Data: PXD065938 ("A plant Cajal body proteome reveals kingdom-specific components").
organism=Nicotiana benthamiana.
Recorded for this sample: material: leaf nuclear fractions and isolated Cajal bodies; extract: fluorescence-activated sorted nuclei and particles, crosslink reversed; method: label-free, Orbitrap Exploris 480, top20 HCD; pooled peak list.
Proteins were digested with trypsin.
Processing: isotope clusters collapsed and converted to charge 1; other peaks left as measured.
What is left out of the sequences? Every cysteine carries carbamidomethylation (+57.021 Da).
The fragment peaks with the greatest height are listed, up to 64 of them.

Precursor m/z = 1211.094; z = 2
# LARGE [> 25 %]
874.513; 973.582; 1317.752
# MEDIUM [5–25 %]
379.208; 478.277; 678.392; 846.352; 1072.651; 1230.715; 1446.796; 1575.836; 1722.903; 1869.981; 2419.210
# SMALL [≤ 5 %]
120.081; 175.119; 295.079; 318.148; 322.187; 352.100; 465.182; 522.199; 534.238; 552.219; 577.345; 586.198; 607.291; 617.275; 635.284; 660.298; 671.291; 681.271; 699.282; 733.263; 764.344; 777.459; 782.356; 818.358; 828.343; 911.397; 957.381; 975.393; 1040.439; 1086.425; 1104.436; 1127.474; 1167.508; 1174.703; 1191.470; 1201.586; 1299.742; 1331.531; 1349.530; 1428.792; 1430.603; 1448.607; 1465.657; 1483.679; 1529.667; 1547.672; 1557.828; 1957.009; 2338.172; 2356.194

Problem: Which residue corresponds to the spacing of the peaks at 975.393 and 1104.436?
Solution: The spacing comes out at 129.043. That corresponds to glutamate (E), residue mass 129.043.

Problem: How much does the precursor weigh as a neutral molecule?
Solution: 2420.173 Da. Working: subtract the proton mass 1.00728 from the m/z, then multiply by 2.

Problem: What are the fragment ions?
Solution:
- 175.119: y1+ +R
- 322.187: y2+ +F
- 379.208: y3+ +G
- 478.277: y4+ +V
- 577.345: y5+ +V
- 678.392: y6+ +T
- 777.459: y7+ +V
- 874.513: y8+ +P
- 973.582: y9+ +V
- 1072.651: y10+ +V
- 1230.715: y12+ +GT
- 1317.752: y13+ +S
- 1446.796: y14+ +E
- 1575.836: y15+ +E
- 1722.903: y16+ +F
- 1869.981: y17+ +F
- 1957.009: y18+ +S
- 318.148: b3+ +LGM(ox)
- 465.182: b4+ +M(ox)
- 552.219: b5+ +S
- 699.282: b6+ +F
- 846.352: b7+ +F
- 975.393: b8+ +E
- 1104.436: b9+ +E
- 1191.470: b10+ +S
- 1349.530: b12+ +GT
- 1448.607: b13+ +V
- 1547.672: b14+ +V
- 1299.742: y13-H2O+
- 1428.792: y14-H2O+
- 1557.828: y15-H2O+
- 635.284: b6-CH4SO+
- 681.271: b6-H2O+
- 782.356: b7-CH4SO+
- 828.343: b7-H2O+
- 911.397: b8-CH4SO+
- 957.381: b8-H2O+
- 1040.439: b9-CH4SO+
- 1086.425: b9-H2O+
- 1127.474: b10-CH4SO+
- 1331.531: b12-H2O+
- 1430.603: b13-H2O+
- 1483.679: b14-CH4SO+
- 1529.667: b14-H2O+
- 671.291: a6+
- 818.358: a7+
- 295.079: int. M(ox)M(ox)
- 352.100: int. GM(ox)M(ox)
- 120.081: Imm-F

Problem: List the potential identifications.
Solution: LGM(ox)M(ox)SFFEESGTVVPVTVVGFR (prob. 0.99)

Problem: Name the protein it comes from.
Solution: Large ribosomal subunit protein uL3c (RPL3, O80360, Nicotiana tabacum), residues 51 to 72 (shared; other genes: 2).

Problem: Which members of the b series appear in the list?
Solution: b3, b4, b5, b6, b7, b8, b9, b10, b12, b13 and b14.